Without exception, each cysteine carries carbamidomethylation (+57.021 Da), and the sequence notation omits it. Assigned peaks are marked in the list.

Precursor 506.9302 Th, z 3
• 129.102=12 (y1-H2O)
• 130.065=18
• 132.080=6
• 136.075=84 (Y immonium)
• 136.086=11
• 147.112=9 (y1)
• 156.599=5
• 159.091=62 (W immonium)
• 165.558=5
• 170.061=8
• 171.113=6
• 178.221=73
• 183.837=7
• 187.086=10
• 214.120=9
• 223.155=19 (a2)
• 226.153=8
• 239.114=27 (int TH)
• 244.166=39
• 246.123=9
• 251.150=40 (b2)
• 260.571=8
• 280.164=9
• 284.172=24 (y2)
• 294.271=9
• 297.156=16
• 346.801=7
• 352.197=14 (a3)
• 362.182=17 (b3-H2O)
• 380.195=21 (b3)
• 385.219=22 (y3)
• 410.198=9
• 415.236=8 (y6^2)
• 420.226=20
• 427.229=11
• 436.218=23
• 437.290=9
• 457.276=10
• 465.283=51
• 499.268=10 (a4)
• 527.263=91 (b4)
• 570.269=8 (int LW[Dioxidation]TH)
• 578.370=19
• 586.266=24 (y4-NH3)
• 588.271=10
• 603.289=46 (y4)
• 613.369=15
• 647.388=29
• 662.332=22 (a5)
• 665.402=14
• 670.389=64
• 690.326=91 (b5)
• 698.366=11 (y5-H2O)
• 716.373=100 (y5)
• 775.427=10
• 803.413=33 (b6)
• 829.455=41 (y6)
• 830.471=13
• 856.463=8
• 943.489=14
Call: HLEFYLLW[Dioxidation]THK
Est. probability: 90%
Modifications: dioxidation on W8 | Elemental formula: C74H103N17O18 | Monoisotopic mass: 1517.7667 Da | Mass error: +1.4 ppm | Explained intensity: 59% | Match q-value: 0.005 | Protein: Periodic tryptophan protein 2 homolog (PWP2, Q15269) | Precursor neutral mass: 1517.769 Da | Residues whose order the peaks leave open: H1-L2

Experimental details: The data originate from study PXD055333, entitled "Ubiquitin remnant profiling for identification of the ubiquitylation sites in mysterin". Taxon: Homo sapiens. The sample: strain: HEK293T; material: cells; extract: K-ε-GG ubiquitin remnant peptide enrichment. The digestion used trypsin. Spectra were acquired by HCD fragmentation; the instrument was Orbitrap Fusion Lumos.